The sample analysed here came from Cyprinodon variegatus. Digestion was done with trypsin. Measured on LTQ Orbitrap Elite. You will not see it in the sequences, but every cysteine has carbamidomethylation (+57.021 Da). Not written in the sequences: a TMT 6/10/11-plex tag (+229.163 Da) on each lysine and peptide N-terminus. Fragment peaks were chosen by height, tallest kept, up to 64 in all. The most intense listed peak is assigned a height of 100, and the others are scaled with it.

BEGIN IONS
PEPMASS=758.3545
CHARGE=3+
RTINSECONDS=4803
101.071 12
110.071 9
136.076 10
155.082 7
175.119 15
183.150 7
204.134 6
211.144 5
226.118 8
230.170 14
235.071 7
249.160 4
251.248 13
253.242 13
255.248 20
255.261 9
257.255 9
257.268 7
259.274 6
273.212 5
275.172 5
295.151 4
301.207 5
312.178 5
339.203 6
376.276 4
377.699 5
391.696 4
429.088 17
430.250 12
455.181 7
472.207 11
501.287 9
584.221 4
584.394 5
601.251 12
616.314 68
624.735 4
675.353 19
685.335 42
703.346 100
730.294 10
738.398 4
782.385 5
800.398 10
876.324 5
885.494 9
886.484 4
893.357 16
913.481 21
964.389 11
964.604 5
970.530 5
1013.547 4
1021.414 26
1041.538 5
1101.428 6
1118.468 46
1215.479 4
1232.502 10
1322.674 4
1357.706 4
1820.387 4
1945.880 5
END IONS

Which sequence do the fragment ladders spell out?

The neutral mass is 2272.042 Da for the 3+ precursor at m/z 758.3545.

The y ions, taken from the C-terminus, build up from water plus a proton (19.018):
y1 175.119: +156.101 = R
y2 312.178: +137.059 = H
y3 472.207: +160.029 = C(+57.02)
y4 601.251: +129.044 = E
y5 730.294: +129.043 = E
y6 893.357: +163.063 = Y
y7 964.389: +71.032 = A
y8 1021.414: +57.025 = G
y9 1118.468: +97.054 = P
y10 1232.502: +114.034 = N
Delta mass, final y ion to intact peptide (MH+): 1040.55 = an open gap

Beginning at a proton (1.007), read the b ions from the N-terminus:
b1 301.207: +300.200 = A with the terminal +229.16
b2 430.250: +129.043 = E
b3 501.287: +71.037 = A
b4 616.314: +115.027 = D
b5 703.346: +87.032 = S
b6 800.398: +97.052 = P
b7 913.481: +113.083 = L/I
b8 1041.538: +128.057 = Q

The sequence assigned to this spectrum is AEADSPLQNPGAYEECHR, and its computed mass is 2272.038 Da. The steps do not tell L from I, so the letters chosen there are not shown by the ladders.

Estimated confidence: very high, 99%
Assignments:
101.07: immonium Q
110.07: immonium H
136.08: immonium Y
155.08: internal PG
175.12: y1
183.15: internal PL-CO
211.14: internal PL
226.12: internal PGA
230.17: intact tag
273.21: a1
295.15: y2-NH3
301.21: b1
312.18: y2
339.20: internal PLQ
430.25: b2
455.18: y3-NH3
472.21: y3
501.29: b3
584.22: y4-NH3
601.25: y4
616.31: b4
675.35: a5
685.34: b5-H2O
703.35: b5
730.29: y5
782.39: b6-H2O
800.40: b6
876.32: y6-NH3
893.36: y6
913.48: b7
964.39: y7
1013.55: a8
1021.41: y8
1041.54: b8
1118.47: y9
1215.48: y10-NH3
1232.50: y10